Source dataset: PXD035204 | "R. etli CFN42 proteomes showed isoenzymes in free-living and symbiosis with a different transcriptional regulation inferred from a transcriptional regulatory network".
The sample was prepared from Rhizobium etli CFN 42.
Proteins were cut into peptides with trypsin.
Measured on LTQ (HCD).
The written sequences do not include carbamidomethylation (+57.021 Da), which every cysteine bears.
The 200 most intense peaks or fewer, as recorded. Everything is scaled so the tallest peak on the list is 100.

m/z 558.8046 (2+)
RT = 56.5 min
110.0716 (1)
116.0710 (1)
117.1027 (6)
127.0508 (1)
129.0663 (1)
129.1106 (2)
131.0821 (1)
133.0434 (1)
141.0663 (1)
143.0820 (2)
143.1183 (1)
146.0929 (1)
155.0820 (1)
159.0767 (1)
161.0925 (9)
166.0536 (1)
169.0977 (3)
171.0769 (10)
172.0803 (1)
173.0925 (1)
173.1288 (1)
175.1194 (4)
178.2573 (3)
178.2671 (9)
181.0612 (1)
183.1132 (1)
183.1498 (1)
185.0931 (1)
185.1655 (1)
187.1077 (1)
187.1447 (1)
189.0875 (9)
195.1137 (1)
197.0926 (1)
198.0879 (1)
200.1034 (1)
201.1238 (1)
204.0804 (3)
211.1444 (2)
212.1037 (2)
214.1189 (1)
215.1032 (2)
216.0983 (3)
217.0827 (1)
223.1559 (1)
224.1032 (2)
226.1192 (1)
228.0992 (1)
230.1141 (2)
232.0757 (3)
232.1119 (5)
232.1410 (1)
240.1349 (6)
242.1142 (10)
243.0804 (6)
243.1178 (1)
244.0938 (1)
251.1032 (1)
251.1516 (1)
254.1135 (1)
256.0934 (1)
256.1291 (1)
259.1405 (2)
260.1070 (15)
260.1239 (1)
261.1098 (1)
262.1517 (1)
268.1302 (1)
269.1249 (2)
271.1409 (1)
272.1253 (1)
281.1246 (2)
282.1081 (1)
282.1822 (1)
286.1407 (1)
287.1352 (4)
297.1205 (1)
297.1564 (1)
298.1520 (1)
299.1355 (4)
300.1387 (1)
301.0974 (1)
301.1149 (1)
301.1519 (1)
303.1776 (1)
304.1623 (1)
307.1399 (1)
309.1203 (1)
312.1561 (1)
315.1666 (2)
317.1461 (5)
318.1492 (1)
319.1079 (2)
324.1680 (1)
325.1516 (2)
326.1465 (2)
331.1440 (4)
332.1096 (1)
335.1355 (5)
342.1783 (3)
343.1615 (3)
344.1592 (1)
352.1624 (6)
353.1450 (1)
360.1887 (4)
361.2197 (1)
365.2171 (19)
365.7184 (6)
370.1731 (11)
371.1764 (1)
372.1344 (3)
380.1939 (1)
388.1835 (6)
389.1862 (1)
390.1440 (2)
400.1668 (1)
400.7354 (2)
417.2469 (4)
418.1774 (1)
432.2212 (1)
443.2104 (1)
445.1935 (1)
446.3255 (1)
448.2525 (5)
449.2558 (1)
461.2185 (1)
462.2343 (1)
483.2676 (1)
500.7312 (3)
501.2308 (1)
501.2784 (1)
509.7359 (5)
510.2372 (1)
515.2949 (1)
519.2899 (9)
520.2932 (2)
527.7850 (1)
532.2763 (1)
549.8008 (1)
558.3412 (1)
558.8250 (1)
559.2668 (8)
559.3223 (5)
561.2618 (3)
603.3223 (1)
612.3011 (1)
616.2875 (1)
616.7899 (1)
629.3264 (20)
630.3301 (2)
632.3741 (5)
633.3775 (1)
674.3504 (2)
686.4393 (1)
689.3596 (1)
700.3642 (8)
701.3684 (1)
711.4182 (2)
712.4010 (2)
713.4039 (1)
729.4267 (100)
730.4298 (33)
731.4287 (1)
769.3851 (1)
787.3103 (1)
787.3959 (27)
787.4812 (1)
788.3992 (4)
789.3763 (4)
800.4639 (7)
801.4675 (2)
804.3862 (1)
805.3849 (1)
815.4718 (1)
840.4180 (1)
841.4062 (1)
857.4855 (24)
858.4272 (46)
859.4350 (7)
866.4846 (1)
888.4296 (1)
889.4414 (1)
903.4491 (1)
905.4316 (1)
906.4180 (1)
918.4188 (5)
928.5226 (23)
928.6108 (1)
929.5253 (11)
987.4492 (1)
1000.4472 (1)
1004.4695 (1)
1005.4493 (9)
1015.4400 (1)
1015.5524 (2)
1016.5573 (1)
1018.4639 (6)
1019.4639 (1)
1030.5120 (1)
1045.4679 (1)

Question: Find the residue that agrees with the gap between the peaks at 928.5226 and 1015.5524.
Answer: The spacing of 87.0298 matches serine (S), whose residue mass is 87.0320.

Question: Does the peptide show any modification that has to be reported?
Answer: None.

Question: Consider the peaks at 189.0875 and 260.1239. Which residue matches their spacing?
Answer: Gap 71.0364: alanine (A), residue mass 71.0371.

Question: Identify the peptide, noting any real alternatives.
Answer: TSAGAPLASVSR [99%]

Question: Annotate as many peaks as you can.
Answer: internal-AG 129.07, internal-SA-CO 131.08, internal-SA-H2O 141.07, internal-SA 159.08, a2 161.09, internal-AP 169.10, b2-H2O 171.08, b2-H2O isotope 172.08, y1 175.12, internal-PL-CO 183.15, internal-SV 187.11, b2 189.09, internal-SAG-H2O 198.09, internal-AGA 200.10, internal-PL 211.14, internal-SAG 216.10, internal-GAP 226.12, b3-H2O 242.11, b3-H2O isotope 243.12, b3 260.12, y2 262.15, internal-APL 282.18, internal-SAGA 287.14, internal-AGAP 297.16, b4-H2O 299.14, b4-H2O isotope 300.14, b4 317.15, b4 isotope 318.15, a5 360.19, y3 361.22, y7 2+ 365.22, y7 2+ isotope 365.72, b5-H2O 370.17, b5-H2O isotope 371.18, b5 388.18, b5 isotope 389.19, y8 2+ 400.74, y4 448.25, y4 isotope 449.26, y5-H2O 501.28, y5 519.29, y5 isotope 520.29, p-H2O 2+ 549.80, y6 632.37, y6 isotope 633.38, y7-H2O 711.42, y7-NH3 712.40, y7-NH3 isotope 713.40, y7 729.43, y7 isotope 730.43, y7 2nd isotope 731.43, y8 800.46, y8 isotope 801.47, y9 857.49, y10 928.52, y10 isotope 929.53, y11 1015.55, y11 isotope 1016.56

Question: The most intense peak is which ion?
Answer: The m/z 729.4267 peak is y7, meaning the last 7 residues (PLASVSR), charge 1+.

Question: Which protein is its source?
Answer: Plasmid partitioning protein RepBc (repBc, Q2K1S8), residues 244 to 255.

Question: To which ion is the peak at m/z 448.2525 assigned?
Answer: Assignment for m/z 448.2525: y4, i.e. the last 4 residues (SVSR), charge 1+.

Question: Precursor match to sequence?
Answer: m/z (calc) = 558.8040; error = +1.0 ppm.